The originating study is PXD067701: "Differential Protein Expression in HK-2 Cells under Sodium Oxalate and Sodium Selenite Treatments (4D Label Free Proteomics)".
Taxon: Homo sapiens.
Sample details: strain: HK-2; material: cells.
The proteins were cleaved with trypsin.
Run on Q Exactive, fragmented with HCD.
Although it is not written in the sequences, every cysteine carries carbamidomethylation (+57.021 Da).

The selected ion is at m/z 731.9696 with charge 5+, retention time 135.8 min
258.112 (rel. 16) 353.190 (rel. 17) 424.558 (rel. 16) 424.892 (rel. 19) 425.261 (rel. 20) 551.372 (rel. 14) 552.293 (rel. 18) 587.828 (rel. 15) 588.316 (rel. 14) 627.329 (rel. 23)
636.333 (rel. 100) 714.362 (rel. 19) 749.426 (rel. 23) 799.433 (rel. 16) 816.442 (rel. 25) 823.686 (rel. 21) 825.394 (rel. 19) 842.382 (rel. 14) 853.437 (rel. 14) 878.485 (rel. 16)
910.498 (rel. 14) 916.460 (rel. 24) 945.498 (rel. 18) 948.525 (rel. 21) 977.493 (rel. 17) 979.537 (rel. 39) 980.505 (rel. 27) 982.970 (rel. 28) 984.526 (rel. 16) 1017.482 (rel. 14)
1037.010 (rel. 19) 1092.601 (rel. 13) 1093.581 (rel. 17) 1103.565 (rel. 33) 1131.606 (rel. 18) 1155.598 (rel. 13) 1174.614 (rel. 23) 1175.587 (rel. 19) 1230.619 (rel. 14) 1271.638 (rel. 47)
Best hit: (+42.01)-SAIQNLHSFDPFADASKGDDLLPAGTEDYIHIR [0.60]
Identified fragments:
258.112 (rel. 16)[internal ADA] 353.190 (rel. 17)[n/a] 424.558 (rel. 16)[y11^3] 424.892 (rel. 19)[y11^3 iso1] 425.261 (rel. 20)[y3] 551.372 (rel. 14)[n/a] 552.293 (rel. 18)[y9^2] 587.828 (rel. 15)[n/a] 588.316 (rel. 14)[n/a] 627.329 (rel. 23)[y11-H2O^2]
636.333 (rel. 100)[y11^2] 714.362 (rel. 19)[n/a] 749.426 (rel. 23)[y13^2] 799.433 (rel. 16)[y6-NH3] 816.442 (rel. 25)[y6] 823.686 (rel. 21)[n/a] 825.394 (rel. 19)[n/a] 842.382 (rel. 14)[n/a] 853.437 (rel. 14)[n/a] 878.485 (rel. 16)[n/a]
910.498 (rel. 14)[n/a] 916.460 (rel. 24)[n/a] 945.498 (rel. 18)[y7] 948.525 (rel. 21)[n/a] 977.493 (rel. 17)[n/a] 979.537 (rel. 39)[n/a] 980.505 (rel. 27)[n/a] 982.970 (rel. 28)[n/a] 984.526 (rel. 16)[n/a] 1017.482 (rel. 14)[n/a]
1037.010 (rel. 19)[n/a] 1092.601 (rel. 13)[n/a] 1093.581 (rel. 17)[n/a] 1103.565 (rel. 33)[y9] 1131.606 (rel. 18)[n/a] 1155.598 (rel. 13)[n/a] 1174.614 (rel. 23)[y10] 1175.587 (rel. 19)[n/a] 1230.619 (rel. 14)[n/a] 1271.638 (rel. 47)[y11]